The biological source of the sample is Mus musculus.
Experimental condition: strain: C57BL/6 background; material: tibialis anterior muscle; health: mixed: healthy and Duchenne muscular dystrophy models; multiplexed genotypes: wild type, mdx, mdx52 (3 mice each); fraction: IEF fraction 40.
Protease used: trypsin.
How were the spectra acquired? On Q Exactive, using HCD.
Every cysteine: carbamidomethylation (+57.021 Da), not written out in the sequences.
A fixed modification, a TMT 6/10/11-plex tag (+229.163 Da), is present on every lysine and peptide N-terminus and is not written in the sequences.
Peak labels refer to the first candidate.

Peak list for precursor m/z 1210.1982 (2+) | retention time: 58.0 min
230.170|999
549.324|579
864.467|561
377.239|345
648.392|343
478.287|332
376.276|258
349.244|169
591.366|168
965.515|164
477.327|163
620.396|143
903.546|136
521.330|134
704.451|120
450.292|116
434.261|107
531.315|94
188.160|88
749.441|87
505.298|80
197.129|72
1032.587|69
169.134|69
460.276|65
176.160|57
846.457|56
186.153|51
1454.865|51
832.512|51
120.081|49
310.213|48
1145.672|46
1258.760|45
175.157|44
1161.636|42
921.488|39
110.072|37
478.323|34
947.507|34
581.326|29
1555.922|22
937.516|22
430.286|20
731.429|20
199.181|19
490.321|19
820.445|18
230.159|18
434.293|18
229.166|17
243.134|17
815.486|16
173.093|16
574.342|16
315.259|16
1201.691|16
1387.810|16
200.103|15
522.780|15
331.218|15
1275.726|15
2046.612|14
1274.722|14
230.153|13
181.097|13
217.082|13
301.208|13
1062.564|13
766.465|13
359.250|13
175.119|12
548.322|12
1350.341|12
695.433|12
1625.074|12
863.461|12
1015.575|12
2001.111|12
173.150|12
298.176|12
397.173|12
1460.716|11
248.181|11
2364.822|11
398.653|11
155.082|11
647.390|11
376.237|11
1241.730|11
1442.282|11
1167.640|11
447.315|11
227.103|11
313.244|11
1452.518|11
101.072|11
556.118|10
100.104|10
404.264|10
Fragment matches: 101.072 Q immonium; 120.081 F immonium; 155.082 int TA-H2O; 169.134 int PV-CO; 173.093 int TA; 197.129 int PV; 200.103 int AQ; 217.082 int TD; 230.170 cleaved tag; 243.134 int LQ[Deamidated]; 298.176 int TPV; 310.213 int PVL; 349.244 a1; 359.250 y1-NH3; 376.276 y1; 377.239 b1; 450.292 a2; 460.276 b2-H2O; 477.327 y2; 478.287 b2; 521.330 a3; 531.315 b3-H2O; 549.324 b3; 574.342 y3-NH3; 591.366 y3; 620.396 a4; 648.392 b4; 704.451 y4; 731.429 b5-H2O; 749.441 b5; 815.486 y5-NH3; 832.512 y5; 846.457 b6-H2O; 864.467 b6; 903.546 y6; 937.516 a7; 947.507 b7-H2O; 965.515 b7; 1032.587 y7; 1062.564 b8; 1145.672 y8; 1161.636 b9; 1201.691 prec-NH3^2; 1241.730 y9-NH3; 1258.760 y9; 1274.722 b10; 1275.726 b10 iso1; 1387.810 b11; 1555.922 y12
Possible identities:
#1 FTAVTDTPVLLQ[Deamidated]AQLNTK, probability 99%
Modified residues: deamidation on Q12
Elemental formula: C104[13C]8H185N23[15N]2O33
Theoretical neutral mass: 2418.3776 Da
Explained intensity: 84%
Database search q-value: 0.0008
Protein: Nebulin (Neb, A0A571BF58)
Protein positions: 744-761
Observed mass: 2418.382 Da
Order not fixed by the main ion series: none